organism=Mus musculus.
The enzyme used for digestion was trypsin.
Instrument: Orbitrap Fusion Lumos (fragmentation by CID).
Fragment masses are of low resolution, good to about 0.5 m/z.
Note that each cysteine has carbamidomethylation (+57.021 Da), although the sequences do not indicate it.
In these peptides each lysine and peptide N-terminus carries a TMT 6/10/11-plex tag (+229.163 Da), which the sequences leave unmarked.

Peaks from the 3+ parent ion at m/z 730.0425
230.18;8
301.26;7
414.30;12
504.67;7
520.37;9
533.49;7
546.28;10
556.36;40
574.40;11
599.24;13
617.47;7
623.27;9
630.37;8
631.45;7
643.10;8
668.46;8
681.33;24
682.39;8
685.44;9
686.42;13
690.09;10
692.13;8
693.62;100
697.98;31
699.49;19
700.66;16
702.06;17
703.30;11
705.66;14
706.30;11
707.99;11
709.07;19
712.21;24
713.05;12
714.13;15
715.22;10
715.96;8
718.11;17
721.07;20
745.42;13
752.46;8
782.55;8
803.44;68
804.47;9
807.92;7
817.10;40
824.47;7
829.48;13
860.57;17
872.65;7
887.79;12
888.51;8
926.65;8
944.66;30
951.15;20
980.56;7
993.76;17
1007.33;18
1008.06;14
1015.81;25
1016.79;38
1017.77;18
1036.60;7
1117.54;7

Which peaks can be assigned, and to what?
230.18 -> y5²⁺, 556.36 -> y6, 685.44 -> y7, 693.62 -> y13²⁺, 887.79 -> y17²⁺, 944.66 -> y18²⁺, 301.26 -> b1, 414.30 -> b2, 574.40 -> b3, 803.44 -> b6, 752.46 -> b12²⁺, 817.10 -> b13²⁺, 951.15 -> b17²⁺, 668.46 -> y7-NH3, 824.47 -> y8-NH3, 1036.60 -> y10-NH3, 1117.54 -> b9-H2O, 546.28 -> a3, 804.47 -> b6 M+1

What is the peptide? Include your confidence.
ALCGGDCATVLREPGGGLR [near certain, 99%]

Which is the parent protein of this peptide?
Family with sequence similarity 98, member C (Fam98c, E9PYD1), residues 87 to 105.

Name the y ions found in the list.
y5, y6, y7, y13, y17 and y18.